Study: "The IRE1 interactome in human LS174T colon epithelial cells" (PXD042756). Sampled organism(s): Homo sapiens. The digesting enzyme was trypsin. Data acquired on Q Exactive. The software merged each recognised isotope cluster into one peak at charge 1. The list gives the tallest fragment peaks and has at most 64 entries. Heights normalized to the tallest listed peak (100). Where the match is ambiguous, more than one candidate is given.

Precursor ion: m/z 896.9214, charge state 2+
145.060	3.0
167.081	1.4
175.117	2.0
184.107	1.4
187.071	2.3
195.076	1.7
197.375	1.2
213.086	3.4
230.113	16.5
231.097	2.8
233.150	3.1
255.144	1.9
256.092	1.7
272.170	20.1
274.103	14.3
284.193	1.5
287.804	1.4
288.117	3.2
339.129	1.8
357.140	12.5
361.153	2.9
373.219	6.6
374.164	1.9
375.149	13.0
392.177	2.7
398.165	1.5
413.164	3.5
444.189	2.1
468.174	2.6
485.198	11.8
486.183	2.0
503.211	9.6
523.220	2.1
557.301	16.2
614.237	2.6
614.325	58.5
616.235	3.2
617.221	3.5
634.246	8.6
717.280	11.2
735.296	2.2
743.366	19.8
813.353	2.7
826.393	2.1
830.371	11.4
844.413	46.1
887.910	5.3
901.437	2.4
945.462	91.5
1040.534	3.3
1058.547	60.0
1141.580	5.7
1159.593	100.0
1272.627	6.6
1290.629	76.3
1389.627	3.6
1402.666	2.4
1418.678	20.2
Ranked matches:
- SGETQMTLTTEGPSTPR [99%]
PTMs: none
Calculated mass: 1791.8309 Da
Precursor mass error: -1.5 ppm
Cleavages seen: 14 of 16
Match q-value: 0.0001
Source protein: Serine/threonine-protein kinase/endoribonuclease IRE2 (ERN2, Q76MJ5)
Organism: Homo sapiens
Explained peaks: 145.060 -> b(2); 175.117 -> y(1); 187.071 -> internal GE; 213.086 -> internal ET-18; 230.113 -> internal TQ; 231.097 -> internal ET; 255.144 -> y(2)-17; 256.092 -> b(3)-18; 272.170 -> y(2); 274.103 -> b(3); 288.117 -> internal GET; 357.140 -> b(4)-18; 361.153 -> internal TQM; 373.219 -> y(3); 375.149 -> b(4); 485.198 -> b(5)-18; 486.183 -> b(5)-17; 503.211 -> b(5); 557.301 -> y(5); 614.325 -> y(6); 616.235 -> b(6)-18; 617.221 -> b(6)-17; 634.246 -> b(6); 717.280 -> b(7)-18; 735.296 -> b(7); 743.366 -> y(7); 830.371 -> b(8)-18; 844.413 -> y(8); 887.910 -> p-18^2+; 945.462 -> y(9); 1040.534 -> y(10)-18; 1058.547 -> y(10); 1141.580 -> y(11)-18; 1159.593 -> y(11); 1272.627 -> y(12)-18; 1290.629 -> y(12); 1418.678 -> y(13)